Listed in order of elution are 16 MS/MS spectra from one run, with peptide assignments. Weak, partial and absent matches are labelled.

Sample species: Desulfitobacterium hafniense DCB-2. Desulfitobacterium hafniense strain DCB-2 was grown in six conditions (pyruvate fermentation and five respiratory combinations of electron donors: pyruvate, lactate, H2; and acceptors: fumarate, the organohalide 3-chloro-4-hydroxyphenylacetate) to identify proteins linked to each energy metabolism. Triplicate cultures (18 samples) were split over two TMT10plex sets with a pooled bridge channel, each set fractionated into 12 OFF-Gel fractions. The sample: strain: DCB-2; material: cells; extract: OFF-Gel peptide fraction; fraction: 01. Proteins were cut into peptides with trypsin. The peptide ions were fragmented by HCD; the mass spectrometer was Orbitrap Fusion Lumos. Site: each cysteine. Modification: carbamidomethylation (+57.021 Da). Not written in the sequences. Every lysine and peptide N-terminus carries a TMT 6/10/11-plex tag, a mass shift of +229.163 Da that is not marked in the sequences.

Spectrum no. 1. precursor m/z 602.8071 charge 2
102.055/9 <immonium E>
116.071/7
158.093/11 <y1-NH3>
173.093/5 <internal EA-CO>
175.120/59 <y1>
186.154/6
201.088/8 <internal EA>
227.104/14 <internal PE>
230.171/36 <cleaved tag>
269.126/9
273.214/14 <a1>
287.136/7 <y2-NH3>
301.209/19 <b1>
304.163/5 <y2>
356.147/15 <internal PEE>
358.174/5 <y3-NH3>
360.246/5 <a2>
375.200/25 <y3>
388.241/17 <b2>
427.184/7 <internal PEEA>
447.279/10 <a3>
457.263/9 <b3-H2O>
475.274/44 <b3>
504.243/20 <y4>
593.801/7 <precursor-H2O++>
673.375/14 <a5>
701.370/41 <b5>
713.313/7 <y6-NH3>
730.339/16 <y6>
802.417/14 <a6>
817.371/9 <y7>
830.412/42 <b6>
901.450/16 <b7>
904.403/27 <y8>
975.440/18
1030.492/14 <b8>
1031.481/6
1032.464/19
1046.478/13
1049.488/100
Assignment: ASSPEEAER
P(correct): 99%
Molecular formula: C46[13C]4H82N13[15N]O20

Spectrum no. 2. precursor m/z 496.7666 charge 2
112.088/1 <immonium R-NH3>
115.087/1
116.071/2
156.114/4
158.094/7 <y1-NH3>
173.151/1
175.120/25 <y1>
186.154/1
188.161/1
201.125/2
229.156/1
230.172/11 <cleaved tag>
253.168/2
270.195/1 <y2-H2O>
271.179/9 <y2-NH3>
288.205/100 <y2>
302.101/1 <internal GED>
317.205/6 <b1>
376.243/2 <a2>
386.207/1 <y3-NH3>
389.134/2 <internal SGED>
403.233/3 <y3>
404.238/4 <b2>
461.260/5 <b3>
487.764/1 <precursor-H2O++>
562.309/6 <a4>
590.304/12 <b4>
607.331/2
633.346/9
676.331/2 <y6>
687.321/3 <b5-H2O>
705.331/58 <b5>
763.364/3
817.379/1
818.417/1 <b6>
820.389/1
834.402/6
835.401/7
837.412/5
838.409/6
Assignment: SSGEDLR
P(correct): 99%
Molecular formula: C37[13C]4H70N11[15N]O16

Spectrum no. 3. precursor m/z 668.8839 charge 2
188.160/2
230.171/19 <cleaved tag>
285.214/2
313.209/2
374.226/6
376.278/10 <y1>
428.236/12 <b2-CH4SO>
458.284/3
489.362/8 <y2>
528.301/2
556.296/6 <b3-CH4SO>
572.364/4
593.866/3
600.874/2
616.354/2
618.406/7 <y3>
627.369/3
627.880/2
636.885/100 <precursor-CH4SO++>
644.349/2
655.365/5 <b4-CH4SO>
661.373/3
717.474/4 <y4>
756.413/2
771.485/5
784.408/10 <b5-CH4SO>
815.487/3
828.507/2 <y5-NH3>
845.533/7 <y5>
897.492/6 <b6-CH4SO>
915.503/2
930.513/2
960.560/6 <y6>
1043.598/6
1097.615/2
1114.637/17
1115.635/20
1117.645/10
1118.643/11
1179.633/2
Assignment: M[Oxidation]DQVELK
P(correct): 90%
Molecular formula: C52[13C]8H103N11[15N]2O18S

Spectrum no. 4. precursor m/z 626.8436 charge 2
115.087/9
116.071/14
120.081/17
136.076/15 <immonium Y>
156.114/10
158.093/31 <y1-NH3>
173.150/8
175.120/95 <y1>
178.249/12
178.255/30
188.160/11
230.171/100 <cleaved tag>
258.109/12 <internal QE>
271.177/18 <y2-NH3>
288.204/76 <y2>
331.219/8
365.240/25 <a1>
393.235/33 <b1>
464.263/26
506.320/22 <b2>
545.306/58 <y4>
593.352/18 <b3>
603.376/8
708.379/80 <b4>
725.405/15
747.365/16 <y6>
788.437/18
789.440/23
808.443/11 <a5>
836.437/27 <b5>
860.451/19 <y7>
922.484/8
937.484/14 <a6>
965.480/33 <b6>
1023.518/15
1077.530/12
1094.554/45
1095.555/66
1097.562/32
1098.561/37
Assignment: YLSDQELR
P(correct): 99%
Molecular formula: C52[13C]4H90N13[15N]O18

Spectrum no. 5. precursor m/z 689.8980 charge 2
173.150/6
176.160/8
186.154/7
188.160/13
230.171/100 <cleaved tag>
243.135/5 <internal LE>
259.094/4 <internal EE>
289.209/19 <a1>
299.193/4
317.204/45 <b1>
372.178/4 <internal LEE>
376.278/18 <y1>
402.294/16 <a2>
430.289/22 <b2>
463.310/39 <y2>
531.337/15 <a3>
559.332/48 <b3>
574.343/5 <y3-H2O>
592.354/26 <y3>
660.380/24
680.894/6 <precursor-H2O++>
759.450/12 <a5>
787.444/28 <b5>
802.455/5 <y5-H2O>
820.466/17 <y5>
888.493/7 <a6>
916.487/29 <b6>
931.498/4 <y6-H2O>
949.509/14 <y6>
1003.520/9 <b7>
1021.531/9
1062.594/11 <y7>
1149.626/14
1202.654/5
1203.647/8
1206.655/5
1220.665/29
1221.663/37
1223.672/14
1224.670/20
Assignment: SLEEVESK
P(correct): 99%
Molecular formula: C54[13C]8H105N11[15N]2O21

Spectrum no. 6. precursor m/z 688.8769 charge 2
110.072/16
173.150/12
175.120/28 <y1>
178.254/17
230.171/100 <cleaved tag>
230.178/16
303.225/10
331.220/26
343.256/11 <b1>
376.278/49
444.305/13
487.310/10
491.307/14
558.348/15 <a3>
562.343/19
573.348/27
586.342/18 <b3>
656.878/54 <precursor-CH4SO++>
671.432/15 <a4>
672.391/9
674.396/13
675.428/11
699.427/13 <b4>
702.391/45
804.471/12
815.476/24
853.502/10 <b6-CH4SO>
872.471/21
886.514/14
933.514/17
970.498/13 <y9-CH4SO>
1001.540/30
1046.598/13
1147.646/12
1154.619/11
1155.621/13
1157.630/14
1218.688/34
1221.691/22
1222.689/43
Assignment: LNEIM[Oxidation]AVADR
P(correct): 90%
Molecular formula: C55[13C]4H102N15[15N]O19S

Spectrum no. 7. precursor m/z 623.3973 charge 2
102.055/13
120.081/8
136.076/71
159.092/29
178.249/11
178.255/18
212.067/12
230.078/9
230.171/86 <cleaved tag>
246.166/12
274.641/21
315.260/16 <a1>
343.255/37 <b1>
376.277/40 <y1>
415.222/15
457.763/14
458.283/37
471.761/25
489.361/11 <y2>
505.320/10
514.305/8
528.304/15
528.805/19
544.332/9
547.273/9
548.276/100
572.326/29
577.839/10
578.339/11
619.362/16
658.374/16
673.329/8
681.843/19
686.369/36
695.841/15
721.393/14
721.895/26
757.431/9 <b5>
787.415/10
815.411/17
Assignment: LIADDIK
P(correct): 90%
Molecular formula: C51[13C]8H102N10[15N]2O16

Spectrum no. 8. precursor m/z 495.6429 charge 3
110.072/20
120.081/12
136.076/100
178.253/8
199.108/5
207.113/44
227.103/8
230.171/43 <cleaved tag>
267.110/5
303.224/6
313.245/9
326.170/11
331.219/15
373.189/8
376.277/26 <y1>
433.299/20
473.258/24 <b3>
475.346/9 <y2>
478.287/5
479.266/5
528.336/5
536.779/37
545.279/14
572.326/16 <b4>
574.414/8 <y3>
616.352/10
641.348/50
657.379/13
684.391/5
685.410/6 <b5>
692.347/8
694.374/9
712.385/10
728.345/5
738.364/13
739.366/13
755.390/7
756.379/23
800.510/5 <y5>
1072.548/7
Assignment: AGDVIPEVVK
P(correct): 90%
Molecular formula: C62[13C]8H119N13[15N]2O19

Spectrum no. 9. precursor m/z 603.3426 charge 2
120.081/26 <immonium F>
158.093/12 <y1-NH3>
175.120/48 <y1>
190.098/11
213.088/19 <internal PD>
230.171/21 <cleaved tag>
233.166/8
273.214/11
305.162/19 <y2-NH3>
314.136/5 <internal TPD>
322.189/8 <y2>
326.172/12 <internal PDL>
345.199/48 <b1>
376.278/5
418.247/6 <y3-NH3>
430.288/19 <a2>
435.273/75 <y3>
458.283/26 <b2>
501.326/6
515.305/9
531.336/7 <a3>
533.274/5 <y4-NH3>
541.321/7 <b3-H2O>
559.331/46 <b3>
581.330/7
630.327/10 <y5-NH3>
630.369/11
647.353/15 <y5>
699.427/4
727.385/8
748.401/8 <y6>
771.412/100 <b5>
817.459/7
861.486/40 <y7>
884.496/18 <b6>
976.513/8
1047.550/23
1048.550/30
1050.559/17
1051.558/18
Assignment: DITPDLFR
P(correct): 99%
Molecular formula: C52[13C]4H89N12[15N]O16

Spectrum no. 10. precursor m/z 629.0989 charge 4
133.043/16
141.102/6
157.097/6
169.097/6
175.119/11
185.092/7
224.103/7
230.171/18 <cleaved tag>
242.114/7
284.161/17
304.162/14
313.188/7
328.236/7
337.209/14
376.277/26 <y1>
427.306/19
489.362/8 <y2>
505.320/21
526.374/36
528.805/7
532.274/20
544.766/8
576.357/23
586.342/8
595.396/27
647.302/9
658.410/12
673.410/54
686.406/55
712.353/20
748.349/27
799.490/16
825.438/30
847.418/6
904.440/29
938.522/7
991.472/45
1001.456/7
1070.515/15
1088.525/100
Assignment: HPSEYVNVGDEVEVQILK
P(correct): 60%
Likely co-fragmented peptide: VVVCIPSGVTDVEER (3+, m/z 630.01): y1 175.119, y2 304.162, y4 532.274, y5 647.302, y6 748.349, y7 847.418, y8 904.440, y9 991.472, y10 1088.525

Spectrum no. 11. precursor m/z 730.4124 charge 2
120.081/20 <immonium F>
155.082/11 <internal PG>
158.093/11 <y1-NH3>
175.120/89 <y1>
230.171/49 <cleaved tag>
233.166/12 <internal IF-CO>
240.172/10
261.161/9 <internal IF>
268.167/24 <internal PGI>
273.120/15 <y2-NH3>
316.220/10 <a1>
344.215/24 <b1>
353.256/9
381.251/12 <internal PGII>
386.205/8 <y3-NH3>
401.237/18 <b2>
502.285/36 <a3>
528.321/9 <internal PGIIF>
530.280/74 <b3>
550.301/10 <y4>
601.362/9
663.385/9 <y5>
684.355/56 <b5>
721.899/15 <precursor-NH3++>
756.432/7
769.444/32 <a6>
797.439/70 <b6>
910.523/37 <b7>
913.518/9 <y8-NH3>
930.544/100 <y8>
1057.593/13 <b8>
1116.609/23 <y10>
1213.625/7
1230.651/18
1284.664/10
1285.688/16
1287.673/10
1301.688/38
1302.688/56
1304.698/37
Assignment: NGEPGIIFLDR
P(correct): 99%
Molecular formula: C63[13C]4H107N16[15N]O19

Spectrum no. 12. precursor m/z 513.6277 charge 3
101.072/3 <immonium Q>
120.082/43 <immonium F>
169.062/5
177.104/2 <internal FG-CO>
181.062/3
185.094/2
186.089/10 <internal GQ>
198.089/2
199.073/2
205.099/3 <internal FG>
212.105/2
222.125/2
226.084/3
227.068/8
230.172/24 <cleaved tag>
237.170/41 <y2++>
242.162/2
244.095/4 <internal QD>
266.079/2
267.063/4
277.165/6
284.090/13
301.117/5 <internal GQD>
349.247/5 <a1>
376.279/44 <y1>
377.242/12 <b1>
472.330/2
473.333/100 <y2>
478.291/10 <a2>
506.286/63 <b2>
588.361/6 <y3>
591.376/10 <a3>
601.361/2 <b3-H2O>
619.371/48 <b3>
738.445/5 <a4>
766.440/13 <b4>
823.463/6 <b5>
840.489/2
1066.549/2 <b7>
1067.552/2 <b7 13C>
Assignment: FELFGQDPK
P(correct): 99%
Molecular formula: C67[13C]8H113N13[15N]2O19

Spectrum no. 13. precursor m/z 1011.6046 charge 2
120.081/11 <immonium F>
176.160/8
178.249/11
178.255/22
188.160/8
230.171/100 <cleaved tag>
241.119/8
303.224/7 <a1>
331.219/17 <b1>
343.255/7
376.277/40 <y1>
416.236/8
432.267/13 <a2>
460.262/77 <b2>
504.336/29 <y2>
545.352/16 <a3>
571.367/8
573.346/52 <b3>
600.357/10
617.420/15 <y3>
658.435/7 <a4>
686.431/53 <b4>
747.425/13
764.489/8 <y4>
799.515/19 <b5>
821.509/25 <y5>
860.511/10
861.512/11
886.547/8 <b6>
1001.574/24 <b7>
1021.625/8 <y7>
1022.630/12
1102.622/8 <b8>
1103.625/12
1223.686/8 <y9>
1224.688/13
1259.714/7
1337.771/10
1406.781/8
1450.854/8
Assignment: TEILLSDTVGFIQK
P(correct): 99%
Molecular formula: C87[13C]8H158N18[15N]2O27

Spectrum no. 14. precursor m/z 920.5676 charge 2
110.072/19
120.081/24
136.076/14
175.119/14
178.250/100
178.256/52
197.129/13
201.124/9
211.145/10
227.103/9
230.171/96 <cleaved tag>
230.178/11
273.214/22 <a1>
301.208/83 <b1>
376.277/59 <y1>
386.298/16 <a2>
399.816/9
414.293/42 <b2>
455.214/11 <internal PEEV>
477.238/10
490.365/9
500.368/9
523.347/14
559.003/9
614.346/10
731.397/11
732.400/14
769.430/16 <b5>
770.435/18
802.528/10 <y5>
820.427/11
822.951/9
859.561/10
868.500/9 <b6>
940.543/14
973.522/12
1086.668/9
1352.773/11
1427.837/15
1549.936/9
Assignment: ALPEEVAVAELIK
P(correct): 99%
Molecular formula: C79[13C]8H148N16[15N]2O24

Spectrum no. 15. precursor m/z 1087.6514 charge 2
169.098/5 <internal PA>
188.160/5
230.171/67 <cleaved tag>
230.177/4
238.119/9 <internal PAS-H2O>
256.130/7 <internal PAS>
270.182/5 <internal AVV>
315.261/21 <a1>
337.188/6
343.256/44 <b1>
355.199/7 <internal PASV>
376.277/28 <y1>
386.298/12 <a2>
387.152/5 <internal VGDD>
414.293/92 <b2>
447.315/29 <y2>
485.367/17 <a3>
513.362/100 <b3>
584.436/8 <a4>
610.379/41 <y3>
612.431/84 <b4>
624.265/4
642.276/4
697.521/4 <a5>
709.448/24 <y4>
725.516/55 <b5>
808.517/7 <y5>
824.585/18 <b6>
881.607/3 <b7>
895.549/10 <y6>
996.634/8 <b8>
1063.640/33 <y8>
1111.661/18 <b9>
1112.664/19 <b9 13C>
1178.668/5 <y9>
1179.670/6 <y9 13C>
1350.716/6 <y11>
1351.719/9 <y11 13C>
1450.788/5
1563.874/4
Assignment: LAVVLVGDDPASVVYAK
P(correct): 99%
Molecular formula: C95[13C]8H170N20[15N]2O28

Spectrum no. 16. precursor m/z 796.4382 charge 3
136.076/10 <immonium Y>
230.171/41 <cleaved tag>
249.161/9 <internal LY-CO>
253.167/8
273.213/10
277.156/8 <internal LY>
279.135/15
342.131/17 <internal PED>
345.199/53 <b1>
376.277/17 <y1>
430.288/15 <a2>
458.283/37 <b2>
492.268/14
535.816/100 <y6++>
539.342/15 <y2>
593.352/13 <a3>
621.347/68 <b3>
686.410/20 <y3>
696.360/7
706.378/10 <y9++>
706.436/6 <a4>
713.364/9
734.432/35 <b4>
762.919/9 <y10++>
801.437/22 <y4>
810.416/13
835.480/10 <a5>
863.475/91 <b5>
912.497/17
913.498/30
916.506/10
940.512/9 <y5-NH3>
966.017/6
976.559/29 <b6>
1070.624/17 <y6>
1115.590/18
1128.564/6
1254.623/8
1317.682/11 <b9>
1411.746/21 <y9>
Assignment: DLYIEIPEDIRDFYK
P(correct): 99%
Molecular formula: C106[13C]8H173N21[15N]2O32